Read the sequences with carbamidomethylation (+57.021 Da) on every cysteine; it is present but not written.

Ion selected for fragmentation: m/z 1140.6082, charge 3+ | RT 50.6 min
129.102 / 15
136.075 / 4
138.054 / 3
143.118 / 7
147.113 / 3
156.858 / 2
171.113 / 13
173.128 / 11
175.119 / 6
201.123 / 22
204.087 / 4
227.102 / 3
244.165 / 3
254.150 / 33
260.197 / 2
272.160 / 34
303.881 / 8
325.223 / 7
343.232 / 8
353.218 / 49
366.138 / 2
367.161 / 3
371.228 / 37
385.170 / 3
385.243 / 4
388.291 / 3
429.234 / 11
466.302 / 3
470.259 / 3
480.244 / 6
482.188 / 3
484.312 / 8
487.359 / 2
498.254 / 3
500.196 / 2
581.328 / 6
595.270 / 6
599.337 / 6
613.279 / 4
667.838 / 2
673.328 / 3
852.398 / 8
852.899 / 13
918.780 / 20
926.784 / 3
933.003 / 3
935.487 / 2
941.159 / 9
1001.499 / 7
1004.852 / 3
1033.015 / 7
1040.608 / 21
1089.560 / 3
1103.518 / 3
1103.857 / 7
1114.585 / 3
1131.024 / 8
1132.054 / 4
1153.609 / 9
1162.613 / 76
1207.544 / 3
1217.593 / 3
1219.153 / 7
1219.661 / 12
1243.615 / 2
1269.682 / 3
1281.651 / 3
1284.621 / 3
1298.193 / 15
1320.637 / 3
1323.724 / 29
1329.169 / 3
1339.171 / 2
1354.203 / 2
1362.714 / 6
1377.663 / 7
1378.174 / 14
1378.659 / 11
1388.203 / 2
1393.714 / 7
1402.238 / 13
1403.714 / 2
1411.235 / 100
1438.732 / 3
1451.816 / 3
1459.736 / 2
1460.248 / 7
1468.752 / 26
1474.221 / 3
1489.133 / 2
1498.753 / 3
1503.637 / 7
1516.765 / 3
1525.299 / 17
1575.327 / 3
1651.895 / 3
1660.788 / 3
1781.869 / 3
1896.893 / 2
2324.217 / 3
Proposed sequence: AVTVIDPEGTIPTNFNVAEKPADHSLSEVKLK - high
Calculated monoisotopic mass: 3418.7984 Da | Matched intensity: 71% | Backbone bonds with an ion: 19 of 31 | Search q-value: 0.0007 | Species: Homo sapiens | Residues whose order the peaks leave open: A1-V2, P12-F15, N16-V17, A18-E19, P21-D23, H24-E28
Peak annotations: 1411.235 = y26++ | 1162.613 = y21++ | 353.218 = b4-H2O | 371.228 = b4 | 272.160 = b3 | 254.150 = b3-H2O | 1323.724 = y12 | 1468.752 = y27++ | 201.123 = internal VT | 1040.608 = y9 | 1525.299 = y28++ | 1298.193 = y24++ | 129.102 = y1-H2O | 171.113 = b2 | 1402.238 = y26-H2O++ | 1219.661 = y22++ isotope | 429.234 = internal TVID | 173.128 = internal VT-CO | 1153.609 = y21-H2O++ | 343.232 = a4 | 484.312 = b5 | 143.118 = a2 | 1460.248 = y27-NH3++ | 1219.153 = y22++ | 599.337 = b6 | 581.328 = b6-H2O | 1362.714 = y25++ | 147.113 = y1 | 466.302 = b5-H2O | 1651.895 = y15 | 1451.816 = y13 | 933.003 = y17++ | 244.165 = a3 | 227.102 = internal PE | 2324.217 = y21 | 498.254 = internal PEGTI | 385.170 = internal PEGT | 673.328 = internal PTNFNV | 388.291 = y3 | 1516.765 = b29++ | 1269.682 = y23++ | 1354.203 = y25-NH3++ | 487.359 = y4 | 1459.736 = y27-H2O++ | 260.197 = y2

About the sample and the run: The biological source of the sample is Homo sapiens. The proteins were cleaved with trypsin. Which instrument and fragmentation? Q Exactive and HCD.